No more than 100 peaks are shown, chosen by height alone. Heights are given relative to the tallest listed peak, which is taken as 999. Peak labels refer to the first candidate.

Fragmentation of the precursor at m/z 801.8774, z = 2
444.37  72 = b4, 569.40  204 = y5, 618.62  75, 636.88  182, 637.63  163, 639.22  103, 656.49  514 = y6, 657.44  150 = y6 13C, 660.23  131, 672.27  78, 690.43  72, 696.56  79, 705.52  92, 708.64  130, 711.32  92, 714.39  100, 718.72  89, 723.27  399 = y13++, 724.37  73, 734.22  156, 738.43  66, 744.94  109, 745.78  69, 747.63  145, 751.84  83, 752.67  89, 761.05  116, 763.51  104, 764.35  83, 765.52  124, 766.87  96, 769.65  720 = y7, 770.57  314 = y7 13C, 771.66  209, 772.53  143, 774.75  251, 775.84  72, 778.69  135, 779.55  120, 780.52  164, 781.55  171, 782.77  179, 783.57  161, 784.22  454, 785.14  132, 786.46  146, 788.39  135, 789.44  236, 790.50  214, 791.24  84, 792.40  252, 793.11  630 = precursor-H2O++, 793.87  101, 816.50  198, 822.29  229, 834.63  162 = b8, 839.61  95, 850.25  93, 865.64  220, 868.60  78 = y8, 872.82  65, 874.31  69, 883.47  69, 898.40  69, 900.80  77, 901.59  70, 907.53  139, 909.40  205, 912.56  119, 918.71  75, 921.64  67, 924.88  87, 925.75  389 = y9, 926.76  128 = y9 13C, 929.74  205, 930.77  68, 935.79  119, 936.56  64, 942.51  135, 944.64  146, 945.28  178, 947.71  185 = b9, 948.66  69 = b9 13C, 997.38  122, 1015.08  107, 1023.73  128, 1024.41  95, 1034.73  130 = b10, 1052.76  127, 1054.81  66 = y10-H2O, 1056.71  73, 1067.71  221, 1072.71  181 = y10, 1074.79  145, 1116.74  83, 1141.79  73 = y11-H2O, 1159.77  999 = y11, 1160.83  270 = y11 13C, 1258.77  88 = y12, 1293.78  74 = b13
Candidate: GTWVSM(ox)GVLSDGSYK (prob. 0.99)
Mods: oxidation on M6
Calculated mass: 1601.7396 Da
Error: +0.4 ppm
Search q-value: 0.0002
Neutral mass: 1601.740 Da
Residues the ladder does not order: G1-T2, D11-S13, Y14-K15

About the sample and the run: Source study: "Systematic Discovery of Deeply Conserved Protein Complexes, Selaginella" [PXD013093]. The sample analysed here came from Selaginella moellendorffii. Experimental condition: run type: fraction series; material: green tissue; extract: native protein extract, size exclusion chromatography; fraction: SEC fraction 12. The proteins were cleaved with trypsin. Measurements were performed with Orbitrap Fusion Lumos as the instrument. Low-resolution MS/MS; allow 0.5 m/z on fragment masses.